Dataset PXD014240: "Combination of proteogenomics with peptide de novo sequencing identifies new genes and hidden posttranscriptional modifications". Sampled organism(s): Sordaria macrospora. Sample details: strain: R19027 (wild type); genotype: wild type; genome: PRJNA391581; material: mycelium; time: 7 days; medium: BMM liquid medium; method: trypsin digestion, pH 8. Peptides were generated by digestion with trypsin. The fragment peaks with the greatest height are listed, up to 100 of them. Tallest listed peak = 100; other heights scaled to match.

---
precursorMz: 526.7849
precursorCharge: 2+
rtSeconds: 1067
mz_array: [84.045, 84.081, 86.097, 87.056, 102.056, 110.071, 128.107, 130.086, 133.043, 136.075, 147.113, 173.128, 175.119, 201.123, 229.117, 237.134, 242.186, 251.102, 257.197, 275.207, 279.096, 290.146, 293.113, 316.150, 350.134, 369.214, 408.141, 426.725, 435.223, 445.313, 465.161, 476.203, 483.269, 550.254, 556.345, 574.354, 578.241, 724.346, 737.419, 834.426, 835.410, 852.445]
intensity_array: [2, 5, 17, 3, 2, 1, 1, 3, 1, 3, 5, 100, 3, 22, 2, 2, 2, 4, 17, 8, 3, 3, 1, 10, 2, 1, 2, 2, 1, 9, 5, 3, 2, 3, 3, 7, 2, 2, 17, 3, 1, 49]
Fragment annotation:
- immonium E-H2O, 84.045
- immonium K-NH3, 84.081
- immonium L/I, 86.097
- immonium E, 102.056
- y1-NH3, 130.086
- immonium Y, 136.075
- y1, 147.113
- a2, 173.128
- b2, 201.123
- int(LD), 229.117
- int(LK), 242.186
- int(DY-CO), 251.102
- y2-H2O, 257.197
- y2, 275.207
- int(DY), 279.096
- int(YE), 293.113
- b3, 316.150
- int(YEG), 350.134
- y6^2, 369.214
- int(DYE), 408.141
- y7^2, 426.725
- y4, 445.313
- int(DYEG), 465.161
- y8^2, 483.269
- y5-H2O, 556.345
- y5, 574.354
- y6, 737.419
- y7, 852.445
Proposed sequence: SLDYEGLKK
How sure: 0.99
Lower-ranked matches: none found
PTMs: none; Chemical formula: C47H77N11O16; Theoretical neutral mass: 1051.5550 Da; Matched intensity: 91%; Bonds covered: 7 of 8; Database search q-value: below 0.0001; Organism: Sordaria macrospora; Neutral mass: 1051.555 Da; Order not fixed by the main ion series: G6-L7